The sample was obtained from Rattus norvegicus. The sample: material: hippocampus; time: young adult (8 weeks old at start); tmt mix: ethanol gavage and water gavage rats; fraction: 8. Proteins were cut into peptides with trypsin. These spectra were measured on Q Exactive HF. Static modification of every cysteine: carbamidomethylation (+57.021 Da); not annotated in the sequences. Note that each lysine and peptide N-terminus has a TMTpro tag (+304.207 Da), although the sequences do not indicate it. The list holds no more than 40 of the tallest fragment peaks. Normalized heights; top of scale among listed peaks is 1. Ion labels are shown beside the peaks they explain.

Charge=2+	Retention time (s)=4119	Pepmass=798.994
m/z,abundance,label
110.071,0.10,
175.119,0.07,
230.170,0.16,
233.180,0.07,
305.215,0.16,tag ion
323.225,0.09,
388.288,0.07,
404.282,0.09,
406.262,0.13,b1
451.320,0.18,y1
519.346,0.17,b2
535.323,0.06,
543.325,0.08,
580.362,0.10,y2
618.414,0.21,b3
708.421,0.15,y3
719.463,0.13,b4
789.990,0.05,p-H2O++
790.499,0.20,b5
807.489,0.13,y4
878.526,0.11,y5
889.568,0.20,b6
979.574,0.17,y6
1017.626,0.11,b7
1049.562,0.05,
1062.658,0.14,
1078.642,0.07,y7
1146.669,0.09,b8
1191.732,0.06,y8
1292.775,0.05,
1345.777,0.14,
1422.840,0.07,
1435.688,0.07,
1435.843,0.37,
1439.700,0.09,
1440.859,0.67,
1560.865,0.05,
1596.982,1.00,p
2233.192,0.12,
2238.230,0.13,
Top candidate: TLVTAVQEK (0.99)
Mods: only the fixed ones; Elemental formula: C59[13C]14H127N13[15N]4O21; Calculated monoisotopic mass: 1595.9744 Da; Bond coverage: 8 of 8; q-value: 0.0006; Measured neutral mass: 1595.973 Da; Termini: one end was not made by the enzyme